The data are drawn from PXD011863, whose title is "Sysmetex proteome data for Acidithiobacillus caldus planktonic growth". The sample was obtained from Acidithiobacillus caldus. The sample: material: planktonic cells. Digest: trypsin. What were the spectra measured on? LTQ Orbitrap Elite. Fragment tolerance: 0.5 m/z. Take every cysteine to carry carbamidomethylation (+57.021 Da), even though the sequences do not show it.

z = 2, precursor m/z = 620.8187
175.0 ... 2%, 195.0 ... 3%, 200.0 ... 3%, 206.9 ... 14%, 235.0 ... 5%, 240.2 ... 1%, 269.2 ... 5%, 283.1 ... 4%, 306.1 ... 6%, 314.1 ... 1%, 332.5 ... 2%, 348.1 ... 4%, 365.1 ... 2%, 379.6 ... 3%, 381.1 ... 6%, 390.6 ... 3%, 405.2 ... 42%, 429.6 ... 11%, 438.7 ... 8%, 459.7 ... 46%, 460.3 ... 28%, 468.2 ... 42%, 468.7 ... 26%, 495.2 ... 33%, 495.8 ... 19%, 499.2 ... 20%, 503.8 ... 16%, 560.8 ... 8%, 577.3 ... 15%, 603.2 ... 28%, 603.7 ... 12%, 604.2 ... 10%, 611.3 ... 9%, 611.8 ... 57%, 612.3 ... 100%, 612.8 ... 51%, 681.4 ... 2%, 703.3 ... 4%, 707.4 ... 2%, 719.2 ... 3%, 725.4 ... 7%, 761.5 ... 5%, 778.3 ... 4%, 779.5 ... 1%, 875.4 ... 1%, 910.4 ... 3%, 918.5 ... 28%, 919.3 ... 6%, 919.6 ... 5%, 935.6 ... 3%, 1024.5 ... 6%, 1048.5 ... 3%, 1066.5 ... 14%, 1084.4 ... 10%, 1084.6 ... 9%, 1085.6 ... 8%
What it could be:
  AYAPGQHGQRR | 99%
Mods: none | Elemental formula: C52H81N21O15 | Mass error: +0.6 ppm | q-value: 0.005 | From protein: Small ribosomal subunit protein uS4 (rpsD, A0A1E7YQU9) | Residues: 37-47 | Taxon: Acidithiobacillus caldus | Precursor neutral mass: 1239.623 Da | Order not fixed by the main ion series: A1-Y2, P4-G5, Q6-H7, G8-Q9
Peak identities: y1 175.0; a2 206.9; b2 235.0; b3 306.1; b5 460.3; y8++ 468.2; y4-NH3 499.2; y9++ 503.8; prec-H2O++ 612.3; b7-H2O 707.4; b7 725.4; b9 910.4; y8-NH3 918.5; y8 935.6; b10-H2O 1048.5; b10 1066.5